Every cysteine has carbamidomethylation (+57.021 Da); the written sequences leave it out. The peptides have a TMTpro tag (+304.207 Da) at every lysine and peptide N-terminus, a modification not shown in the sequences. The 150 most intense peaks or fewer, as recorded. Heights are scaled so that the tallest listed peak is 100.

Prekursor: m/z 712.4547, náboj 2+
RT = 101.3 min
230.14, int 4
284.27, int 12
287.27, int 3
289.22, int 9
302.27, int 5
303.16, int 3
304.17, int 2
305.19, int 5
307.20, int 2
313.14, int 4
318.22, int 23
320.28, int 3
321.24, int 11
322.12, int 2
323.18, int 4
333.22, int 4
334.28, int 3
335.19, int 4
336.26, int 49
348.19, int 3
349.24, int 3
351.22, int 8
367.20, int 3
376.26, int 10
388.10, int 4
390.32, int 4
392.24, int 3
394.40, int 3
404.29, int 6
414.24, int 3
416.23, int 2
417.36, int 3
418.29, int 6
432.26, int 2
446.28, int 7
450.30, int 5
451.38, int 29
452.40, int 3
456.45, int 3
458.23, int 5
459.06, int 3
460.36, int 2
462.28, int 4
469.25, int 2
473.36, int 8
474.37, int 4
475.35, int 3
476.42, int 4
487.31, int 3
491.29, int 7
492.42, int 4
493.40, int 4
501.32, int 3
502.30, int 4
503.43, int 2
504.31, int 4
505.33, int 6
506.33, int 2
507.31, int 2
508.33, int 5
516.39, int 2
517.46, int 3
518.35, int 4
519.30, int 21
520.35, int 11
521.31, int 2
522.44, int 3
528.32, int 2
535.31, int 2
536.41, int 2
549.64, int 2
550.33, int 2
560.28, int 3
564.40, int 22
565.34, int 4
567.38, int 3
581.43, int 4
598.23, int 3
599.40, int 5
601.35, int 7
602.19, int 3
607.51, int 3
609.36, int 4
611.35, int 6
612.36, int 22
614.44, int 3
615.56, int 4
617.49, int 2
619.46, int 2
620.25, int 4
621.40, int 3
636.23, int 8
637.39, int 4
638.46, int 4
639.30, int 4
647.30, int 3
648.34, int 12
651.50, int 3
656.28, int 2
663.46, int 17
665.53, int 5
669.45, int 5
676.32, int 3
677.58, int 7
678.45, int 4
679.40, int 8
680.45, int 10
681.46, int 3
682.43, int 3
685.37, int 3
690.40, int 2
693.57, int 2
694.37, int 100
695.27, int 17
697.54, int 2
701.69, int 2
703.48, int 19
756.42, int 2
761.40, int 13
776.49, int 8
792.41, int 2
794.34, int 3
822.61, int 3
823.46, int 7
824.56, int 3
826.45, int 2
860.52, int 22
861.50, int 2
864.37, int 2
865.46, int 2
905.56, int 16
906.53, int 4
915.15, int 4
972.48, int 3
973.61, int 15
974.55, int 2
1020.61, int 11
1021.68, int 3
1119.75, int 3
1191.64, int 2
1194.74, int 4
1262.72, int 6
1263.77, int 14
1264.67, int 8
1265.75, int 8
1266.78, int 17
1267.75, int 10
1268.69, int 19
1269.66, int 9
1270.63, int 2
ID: VDEIVLK (very strong)
PTMs: only the fixed ones
Molecular formula: C53[13C]14H116N10[15N]4O18
Calculated mass: 1422.8943 Da
Bond coverage: 6 of 6
Protein match: 5-taurinomethyluridine-[tRNA] synthase subunit MTO1, mitochondrial (MTO1, Q9Y2Z2)
Location: 291-297
Species: Homo sapiens
Fragment annotation: 376.26 a1, 404.29 b1, 451.38 y1, 452.40 y1 13C, 491.29 a2, 501.32 b2-H2O, 519.30 b2, 564.40 y2, 565.34 y2 13C, 648.34 b3, 663.46 y3, 703.48 p-H2O++, 761.40 b4, 860.52 b5, 861.50 b5 13C, 905.56 y5, 906.53 y5 13C, 973.61 b6, 974.55 b6 13C, 1020.61 y6, 1021.68 y6 13C

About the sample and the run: Species: Homo sapiens. The protease used was trypsin. MS/MS on Q Exactive HF, fragmentation by CID. MS2 resolution: low (0.5 m/z tolerance).